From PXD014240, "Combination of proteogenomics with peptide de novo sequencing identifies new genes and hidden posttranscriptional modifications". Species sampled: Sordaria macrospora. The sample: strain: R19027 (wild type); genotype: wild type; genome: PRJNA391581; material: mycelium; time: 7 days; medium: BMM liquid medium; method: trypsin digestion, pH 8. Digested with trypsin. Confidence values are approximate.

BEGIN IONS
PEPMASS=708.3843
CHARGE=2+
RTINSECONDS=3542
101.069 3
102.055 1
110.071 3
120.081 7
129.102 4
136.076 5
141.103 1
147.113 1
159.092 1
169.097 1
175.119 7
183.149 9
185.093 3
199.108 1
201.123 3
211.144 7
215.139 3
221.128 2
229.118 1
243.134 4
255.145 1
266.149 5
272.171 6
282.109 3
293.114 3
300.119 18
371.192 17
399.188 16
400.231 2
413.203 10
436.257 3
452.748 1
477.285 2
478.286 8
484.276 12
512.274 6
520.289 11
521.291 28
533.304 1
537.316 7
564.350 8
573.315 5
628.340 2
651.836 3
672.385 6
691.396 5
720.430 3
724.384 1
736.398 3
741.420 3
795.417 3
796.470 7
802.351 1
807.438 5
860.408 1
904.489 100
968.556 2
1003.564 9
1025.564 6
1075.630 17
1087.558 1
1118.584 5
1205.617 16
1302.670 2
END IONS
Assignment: IPSDVPAGDYLLR, probability 90%
Chemical formula: C64H102N16O20 | Calculated mass: 1414.7456 Da | Mass error: +5.9 ppm | Matched intensity: 57% | Bonds covered: 9 of 12 | Protein match: lytic cellulose monooxygenase (C4-dehydrogenating) (SMACR_04518, A0A8S8ZR64) | Order taken from the database: G8-D9, Y10-L12
Marked peaks:
904.489	y8
300.119	internal PSD
399.188	internal PSDV
1205.617	y11
484.276	a5
413.203	b4
1003.564	y9
183.149	a2
564.350	y4
175.119	y1
211.144	b2
512.274	b5
136.076	Y immonium
1118.584	y10
807.438	y7
736.398	y6
185.093	internal PS
651.836	y12++
282.109	internal PSD-H2O
1302.670	y12
452.748	y8++
169.097	internal PA
141.103	internal PA-CO